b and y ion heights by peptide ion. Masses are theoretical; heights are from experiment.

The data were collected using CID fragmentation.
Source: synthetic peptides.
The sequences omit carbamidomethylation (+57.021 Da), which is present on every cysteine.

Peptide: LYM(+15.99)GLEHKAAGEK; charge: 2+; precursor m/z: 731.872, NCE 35
(276.16, 0.03) y2|(333.18, 0.06) y3|(370.71, 0.01) y7^2
(404.21, 0.04) y4|(424.19, 0.01) b3|(475.25, 0.14) y5
(481.21, 0.03) b4|(491.77, 0.01) y9^2|(520.28, 0.04) y10^2
(530.27, 0.06) b9^2|(565.79, 0.03) b10^2|(593.80, 0.26) y11^2
(594.30, 0.17) b5|(603.35, 0.17) y6|(658.82, 0.20) b12^2
(675.33, 0.21) y12^2|(723.34, 1.00) b6|(740.40, 0.19) y7
(860.40, 0.06) b7|(869.45, 0.14) y8|(982.53, 0.04) y9
(988.49, 0.10) b8|(1039.55, 0.17) y10|(1059.53, 0.04) b9
(1130.57, 0.06) b10|(1186.59, 0.06) y11|(1187.59, 0.06) b11
(1316.63, 0.07) b12

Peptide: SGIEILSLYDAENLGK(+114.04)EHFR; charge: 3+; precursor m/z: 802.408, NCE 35
(258.14, 0.06) b3|(322.19, 0.03) y2|(387.19, 0.17) b4
(415.72, 0.01) y5^2|(444.23, 0.02) y6^2|(459.25, 0.05) y3
(500.27, 0.25) b5|(557.79, 0.08) y8^2|(588.29, 0.06) y4
(613.36, 0.28) b6|(622.31, 0.03) y9^2|(657.83, 0.23) y10^2
(700.39, 0.07) b7|(715.34, 0.21) y11^2|(813.47, 0.03) b8
(830.43, 0.02) y5|(853.42, 0.32) y13^2|(887.45, 0.11) y6
(896.93, 0.86) y14^2|(909.47, 0.01) b16^2|(953.48, 1.00) y15^2
(976.53, 0.04) b9|(1000.53, 0.05) y7|(1010.02, 0.41) y16^2
(1042.52, 0.01) b18^2|(1074.54, 0.44) y17^2|(1091.56, 0.01) b10
(1114.58, 0.04) y8|(1116.05, 0.03) b19^2|(1131.08, 0.04) y18^2
(1314.65, 0.01) y10

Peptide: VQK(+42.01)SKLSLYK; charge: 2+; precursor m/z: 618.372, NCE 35
(228.13, 0.15) b2|(310.18, 0.23) y2|(312.19, 0.01) y5^2
(363.73, 0.02) b6^2|(376.24, 0.05) y6^2|(398.24, 0.33) b3
(423.26, 0.11) y3|(463.79, 0.01) b8^2|(485.27, 0.12) b4
(504.81, 0.50) y8^2|(510.29, 0.27) y4|(545.32, 0.05) b9^2
(568.84, 0.40) y9^2|(623.38, 0.05) y5|(726.45, 0.11) b6
(751.47, 0.18) y6|(813.48, 0.08) b7|(838.50, 0.75) y7
(926.57, 0.25) b8|(1008.61, 1.00) y8|(1089.63, 0.38) b9
(1136.67, 0.01) y9

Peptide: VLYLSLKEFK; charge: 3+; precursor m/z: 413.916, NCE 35
(213.16, 0.25) b2|(294.18, 0.13) y2|(376.22, 0.03) b3
(432.76, 0.07) y7^2|(473.78, 0.04) b8^2|(514.29, 0.63) y8^2
(570.84, 1.00) y9^2|(751.43, 0.04) y6

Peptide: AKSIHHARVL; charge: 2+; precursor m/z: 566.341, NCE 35
(200.14, 0.05) b2|(231.17, 0.04) y2|(269.16, 0.06) b5^2
(287.17, 0.08) b3|(298.19, 0.01) y5^2|(337.69, 0.07) b6^2
(366.72, 0.13) y6^2|(387.27, 0.23) y3|(400.26, 0.12) b4
(423.26, 0.07) y7^2|(451.26, 0.48) b8^2|(458.31, 0.34) y4
(466.77, 0.61) y8^2|(500.79, 0.70) b9^2|(530.82, 0.11) y9^2
(537.31, 0.19) b5|(595.37, 0.73) y5|(674.37, 0.23) b6
(732.43, 1.00) y6|(745.41, 0.09) b7|(845.51, 0.23) y7
(901.51, 0.02) b8|(932.54, 0.39) y8

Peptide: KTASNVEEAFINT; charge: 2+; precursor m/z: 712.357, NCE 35
(234.11, 0.14) y2|(347.19, 0.11) y3|(465.73, 0.05) b9^2
(494.26, 0.14) y4|(539.26, 0.14) b10^2|(565.30, 0.11) y5
(595.81, 0.27) b11^2|(601.33, 0.24) b6|(652.83, 0.70) b12^2
(694.34, 0.70) y6|(730.37, 0.11) b7|(823.38, 0.11) y7
(859.42, 0.19) b8|(930.45, 0.43) b9|(1077.52, 0.62) b10
(1190.61, 1.00) b11

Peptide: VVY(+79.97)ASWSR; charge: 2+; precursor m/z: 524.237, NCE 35
(175.12, 0.01) y1|(199.14, 0.13) b2|(262.15, 0.06) y2
(442.17, 0.16) b3|(448.23, 0.07) y3|(474.70, 0.27) y7^2
(513.21, 0.07) b4|(535.26, 0.12) y4|(600.24, 0.03) b5
(606.30, 0.18) y5|(786.32, 0.02) b6|(849.33, 1.00) y6
(873.35, 0.01) b7|(948.40, 0.04) y7

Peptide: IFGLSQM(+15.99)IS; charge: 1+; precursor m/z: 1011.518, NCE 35
(431.27, 0.01) b4|(494.23, 0.02) y4|(581.26, 0.06) y5
(646.36, 0.16) b6|(694.34, 0.03) y6|(751.37, 0.15) y7
(793.39, 0.28) b7|(898.43, 0.02) y8|(906.48, 1.00) b8

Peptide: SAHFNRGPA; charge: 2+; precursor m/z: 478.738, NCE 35
(187.11, 0.01) y2|(244.13, 0.01) y3|(296.14, 0.09) b3
(357.18, 0.01) b6^2|(385.69, 0.01) b7^2|(400.23, 1.00) y4
(434.21, 0.05) b8^2|(435.22, 0.03) y8^2|(443.20, 0.05) b4
(514.27, 0.09) y5|(661.34, 0.27) y6|(713.35, 0.02) b6
(770.37, 0.02) b7|(798.40, 0.02) y7